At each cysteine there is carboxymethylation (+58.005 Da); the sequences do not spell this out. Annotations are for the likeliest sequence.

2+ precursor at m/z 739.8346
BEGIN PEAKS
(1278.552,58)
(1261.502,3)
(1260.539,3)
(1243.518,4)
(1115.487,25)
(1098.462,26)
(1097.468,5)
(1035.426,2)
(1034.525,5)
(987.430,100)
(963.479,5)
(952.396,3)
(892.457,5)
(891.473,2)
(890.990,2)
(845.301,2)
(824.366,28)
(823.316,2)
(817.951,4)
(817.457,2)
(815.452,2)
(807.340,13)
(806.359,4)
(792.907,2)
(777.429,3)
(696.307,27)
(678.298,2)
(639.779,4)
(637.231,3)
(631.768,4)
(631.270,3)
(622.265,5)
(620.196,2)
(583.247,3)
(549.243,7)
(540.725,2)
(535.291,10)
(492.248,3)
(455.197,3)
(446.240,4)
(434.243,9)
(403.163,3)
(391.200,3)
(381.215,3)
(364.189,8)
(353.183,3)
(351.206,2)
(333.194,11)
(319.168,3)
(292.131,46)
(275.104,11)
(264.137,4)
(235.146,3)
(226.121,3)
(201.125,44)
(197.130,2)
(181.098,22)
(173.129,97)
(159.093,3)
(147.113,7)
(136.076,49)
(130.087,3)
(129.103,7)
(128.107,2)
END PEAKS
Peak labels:
* 147.11 = y1+
* 333.19 = y2+
* 434.24 = y3+
* 535.29 = y4+
* 696.31 = y5+
* 824.37 = y6+
* 987.43 = y7+
* 1115.49 = y8+
* 1278.55 = y9+
* 639.78 = y9++
* 201.13 = b2+
* 364.19 = b3+
* 492.25 = b4+
* 129.10 = y1-H2O+
* 130.09 = y1-NH3+
* 678.30 = y5-H2O+
* 806.36 = y6-H2O+
* 807.34 = y6-NH3+
* 1097.47 = y8-H2O+
* 1098.46 = y8-NH3+
* 549.24 = y8-H2O++
* 1260.54 = y9-H2O+
* 631.27 = y9-NH3++
* 173.13 = a2+
* 264.14 = internal YQ-CO
* 292.13 = internal YQ
* 391.20 = internal VYQ
* 455.20 = internal YQY
* 136.08 = Imm-Y
* 159.09 = Imm-W
* 631.77 = y9-NH3++ 13C
Peptide: TVYQYQCTTWK
Conf.: high
Mods: only the fixed ones
Molecular formula: C67H95N15O21S
Calculated mass: 1477.6548 Da
Mass error: -0.1 ppm
Intensity explained: 83%
Bond coverage: 9 of 10
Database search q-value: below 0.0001
Measured neutral mass: 1477.655 Da

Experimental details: This sample is of Mus musculus origin. Recorded for this sample: material: CD4+ T cells. The protein sample was treated with trypsin for digestion. Spectra from Orbitrap Fusion.